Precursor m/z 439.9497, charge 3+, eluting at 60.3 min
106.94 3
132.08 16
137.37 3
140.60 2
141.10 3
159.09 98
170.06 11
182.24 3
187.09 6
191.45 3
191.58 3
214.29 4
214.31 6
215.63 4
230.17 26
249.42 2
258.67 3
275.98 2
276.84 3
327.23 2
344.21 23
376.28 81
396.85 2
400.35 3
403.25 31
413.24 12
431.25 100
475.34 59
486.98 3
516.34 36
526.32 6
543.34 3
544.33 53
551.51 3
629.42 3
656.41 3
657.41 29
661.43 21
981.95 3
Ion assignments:
imm. W: 159.09
tag ion: 230.17
b1: 344.21
y1: 376.28
a2: 403.25
b2-H2O: 413.24
b2: 431.25
y2: 475.34
a3: 516.34
b3-H2O: 526.32
b3: 544.33
a4: 629.42
b4: 657.41
y3: 661.43
Candidate: (tmt)-NSLLWVK(tmt)
Confidence: toss-up, 45%
Lower-ranked matches: (tmt)-NSILWVK(tmt), toss-up, 45%; (tmt)-NSLIWVK(tmt), long shot, 5%
Neutral mass: 1316.827 Da

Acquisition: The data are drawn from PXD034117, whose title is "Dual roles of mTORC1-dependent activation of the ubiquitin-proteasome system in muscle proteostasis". Origin (species): Mus musculus. The sample: material: skeletal muscle. The proteins had been digested by trypsin. Instrument = Q Exactive HF.